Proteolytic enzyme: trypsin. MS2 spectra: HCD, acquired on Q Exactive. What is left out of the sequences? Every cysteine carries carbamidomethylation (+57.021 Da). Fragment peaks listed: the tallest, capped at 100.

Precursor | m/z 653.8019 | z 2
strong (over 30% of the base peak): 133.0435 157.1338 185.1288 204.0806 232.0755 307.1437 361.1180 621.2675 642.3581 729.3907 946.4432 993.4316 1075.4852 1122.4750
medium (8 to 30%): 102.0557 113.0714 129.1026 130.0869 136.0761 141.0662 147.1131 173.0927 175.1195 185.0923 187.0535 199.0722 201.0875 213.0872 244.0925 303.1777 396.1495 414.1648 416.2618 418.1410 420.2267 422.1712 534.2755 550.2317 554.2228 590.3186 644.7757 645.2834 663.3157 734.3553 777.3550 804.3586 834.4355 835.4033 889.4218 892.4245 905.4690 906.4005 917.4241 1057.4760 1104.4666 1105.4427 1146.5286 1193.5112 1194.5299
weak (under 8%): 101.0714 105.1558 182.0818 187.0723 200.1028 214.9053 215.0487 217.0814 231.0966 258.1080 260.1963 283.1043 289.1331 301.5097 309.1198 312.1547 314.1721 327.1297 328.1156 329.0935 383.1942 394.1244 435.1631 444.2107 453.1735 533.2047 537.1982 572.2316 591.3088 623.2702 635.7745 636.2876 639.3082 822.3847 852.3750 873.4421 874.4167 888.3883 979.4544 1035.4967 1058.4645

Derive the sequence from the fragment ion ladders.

Since the precursor at m/z 653.8019 has charge 2+, its neutral mass is 1305.589 Da.

y ions read from the C-terminal end; the starting point is water plus a proton (19.018):
y1 147.1131: +128.0953 = K
y2 307.1437: +160.0306 = C(+57.02)
y3 420.2267: +113.0830 = L/I
y4 534.2755: +114.0488 = N
y5 663.3157: +129.0402 = E
y6 777.3550: +114.0393 = N
y7 906.4005: +129.0455 = E
y8 993.4316: +87.0311 = S
y9 1122.4750: +129.0434 = E
y10 1193.5112: +71.0362 = A
From: last y ion; to: whole peptide (MH+); difference: 113.09 = L/I

From a start of one proton (1.007), the b ions read from the N-terminal end:
b2 185.1288: +184.1215 = a gap that could be A + L/I
b3 314.1721: +129.0433 = E

The peptide comes out as LAESENENICK, calculated mass 1305.587 Da. Caveat: nothing in these steps tells L from I.

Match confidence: almost certain
Annotation: 147.11 [y1 +K] | 307.14 [y2 +C] | 420.23 [y3 +I] | 534.28 [y4 +N] | 663.32 [y5 +E] | 777.36 [y6 +N] | 906.40 [y7 +E] | 993.43 [y8 +S] | 1122.48 [y9 +E] | 1193.51 [y10 +A] | 185.13 [b2 +LA] | 314.17 [b3 +E] | 129.10 [y1-H2O] | 130.09 [y1-NH3] | 289.13 [y2-H2O] | 888.39 [y7-H2O] | 1104.47 [y9-H2O] | 1105.44 [y9-NH3] | 383.19 [b4-H2O] | 157.13 [a2] | 645.28 [prec-NH3++] | 102.06 [E immonium] | 133.04 [C(cam) immonium]
Likely interfering peptide: CAEGCSPELQR/2 at m/z 653.78, with 175.12 [y1] | 232.08 [b2] | 303.18 [y2] | 361.12 [b3] | 416.26 [y3] | 418.14 [b4] | 642.36 [y5] | 729.39 [y6] | 889.42 [y7] | 946.44 [y8] | 1075.49 [y9] | 1146.53 [y10]